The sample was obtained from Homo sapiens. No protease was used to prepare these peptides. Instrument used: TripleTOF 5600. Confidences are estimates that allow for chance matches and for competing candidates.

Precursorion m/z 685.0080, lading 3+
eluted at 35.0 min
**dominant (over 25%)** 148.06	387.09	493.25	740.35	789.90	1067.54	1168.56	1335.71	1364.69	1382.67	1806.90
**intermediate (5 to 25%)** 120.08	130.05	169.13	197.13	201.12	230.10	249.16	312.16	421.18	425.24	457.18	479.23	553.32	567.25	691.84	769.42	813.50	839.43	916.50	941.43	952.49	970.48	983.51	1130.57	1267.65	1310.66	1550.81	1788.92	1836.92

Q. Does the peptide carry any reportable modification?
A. Nope.

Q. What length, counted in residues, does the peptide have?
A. It contains 17 residues.

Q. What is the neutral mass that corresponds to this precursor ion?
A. Evaluating 3 × (m/z − 1.00728) gives 2052.002 Da.

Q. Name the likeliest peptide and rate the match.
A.
* VDTPWLRDFHDPVVEVE (99%)

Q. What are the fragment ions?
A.
y(1) 148.06
b(8) 983.51
b(9) 1130.57
b(10) 1267.65
b(11) 1382.67
b(11)(2+) 691.84
b(12)(2+) 740.35
b(13)(2+) 789.90
b(14)(2+) 839.43
b(15) 1806.90
y(1)-18 130.05
b(15)-18 1788.92
int(DPV) 312.16
int(PVVE) 425.24
int(PWLR) 553.32
imm. F 120.08

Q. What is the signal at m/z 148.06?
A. That peak, m/z 148.06, is y(1): the last residue (E), charge 1+.

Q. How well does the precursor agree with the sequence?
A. Computed m/z 685.0057, giving +3.4 ppm error.

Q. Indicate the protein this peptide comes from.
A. CMRF35-like molecule 8 (CD300A, Q9UGN4), residues 105 to 121.